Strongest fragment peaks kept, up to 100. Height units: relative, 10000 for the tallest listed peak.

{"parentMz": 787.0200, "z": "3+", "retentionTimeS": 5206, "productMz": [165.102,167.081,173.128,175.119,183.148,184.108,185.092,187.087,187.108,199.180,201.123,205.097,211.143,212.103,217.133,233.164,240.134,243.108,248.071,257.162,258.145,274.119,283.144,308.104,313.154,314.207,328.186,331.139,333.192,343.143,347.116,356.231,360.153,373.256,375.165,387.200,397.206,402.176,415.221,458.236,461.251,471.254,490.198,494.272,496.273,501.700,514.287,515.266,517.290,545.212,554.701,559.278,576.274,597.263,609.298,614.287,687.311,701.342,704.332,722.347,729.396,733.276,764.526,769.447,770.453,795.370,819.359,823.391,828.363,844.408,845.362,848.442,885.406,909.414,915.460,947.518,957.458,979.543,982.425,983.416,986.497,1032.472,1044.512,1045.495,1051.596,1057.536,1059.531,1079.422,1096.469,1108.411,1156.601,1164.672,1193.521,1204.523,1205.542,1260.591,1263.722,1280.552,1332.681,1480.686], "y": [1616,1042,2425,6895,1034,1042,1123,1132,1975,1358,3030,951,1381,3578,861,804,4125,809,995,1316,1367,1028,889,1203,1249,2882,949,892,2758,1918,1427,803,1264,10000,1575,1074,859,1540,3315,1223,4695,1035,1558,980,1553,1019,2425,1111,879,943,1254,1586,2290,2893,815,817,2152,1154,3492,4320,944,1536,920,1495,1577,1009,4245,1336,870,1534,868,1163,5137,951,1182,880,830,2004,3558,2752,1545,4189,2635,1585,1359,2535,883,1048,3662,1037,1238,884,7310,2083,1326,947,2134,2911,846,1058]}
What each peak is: 333.192 is y2 +WK | 461.251 is y4 +GA | 576.274 is y5 +D | 704.332 is y6 +Q | 819.359 is y7 +D | 982.425 is y8 +Y | 1096.469 is y9 +N | 1193.521 is y10 +P | 597.263 is y10(2+) | 1280.552 is y11 +S | 258.145 is b3 +GSI | 687.311 is y6-NH3 | 240.134 is b3-H2O | 387.200 is b4-H2O | 515.266 is b6-H2O | 701.342 is b7-H2O | 375.165 is internal PNY | 733.276 is internal PNYDQD
Possible peptides: {"GSIFGAWC[+57.0215]SLSPNYDQDGAWK": 0.99}
Calculated mass: 2358.0375 Da
Mass error: +0.3 ppm
Explained intensity: 28%
Bond coverage: 10 of 20
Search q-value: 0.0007
Observed mass: 2358.038 Da

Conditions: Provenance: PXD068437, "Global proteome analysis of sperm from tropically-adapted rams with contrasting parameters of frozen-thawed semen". Organism of origin: Ovis aries. Sample conditions: strain: hair sheep. Digestion was done with trypsin. Instrument used: Q Exactive Plus.